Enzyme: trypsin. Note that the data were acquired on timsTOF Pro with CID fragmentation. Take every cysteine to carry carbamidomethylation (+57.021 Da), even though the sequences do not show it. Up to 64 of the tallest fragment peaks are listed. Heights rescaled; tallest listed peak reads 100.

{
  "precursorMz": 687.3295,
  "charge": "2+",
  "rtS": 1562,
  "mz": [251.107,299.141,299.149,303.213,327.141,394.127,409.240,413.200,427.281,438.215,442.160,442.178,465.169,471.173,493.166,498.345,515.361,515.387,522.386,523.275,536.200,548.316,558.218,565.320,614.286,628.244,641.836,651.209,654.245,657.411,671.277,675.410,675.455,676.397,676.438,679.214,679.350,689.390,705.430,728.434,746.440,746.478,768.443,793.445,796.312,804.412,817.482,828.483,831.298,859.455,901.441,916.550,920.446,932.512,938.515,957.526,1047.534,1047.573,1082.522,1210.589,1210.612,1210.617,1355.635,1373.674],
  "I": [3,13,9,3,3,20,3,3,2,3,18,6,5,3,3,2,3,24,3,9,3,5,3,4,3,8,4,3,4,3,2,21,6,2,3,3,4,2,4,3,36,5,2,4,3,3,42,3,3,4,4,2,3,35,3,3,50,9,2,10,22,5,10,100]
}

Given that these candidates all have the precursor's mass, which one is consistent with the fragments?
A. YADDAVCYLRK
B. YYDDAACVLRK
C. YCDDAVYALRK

Candidate B.

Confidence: near certain
Assigned peaks: 299.141 (a2) | 303.213 (y2) | 327.141 (b2) | 394.127 (YDD internal) | 409.240 (y7++) | 442.160 (b3) | 498.345 (y4-NH3) | 515.361 (y4) | 614.286 (b10++) | 675.410 (y5) | 746.440 (y6) | 817.482 (y7) | 932.512 (y8) | 1047.534 (y9) | 1210.589 (y10)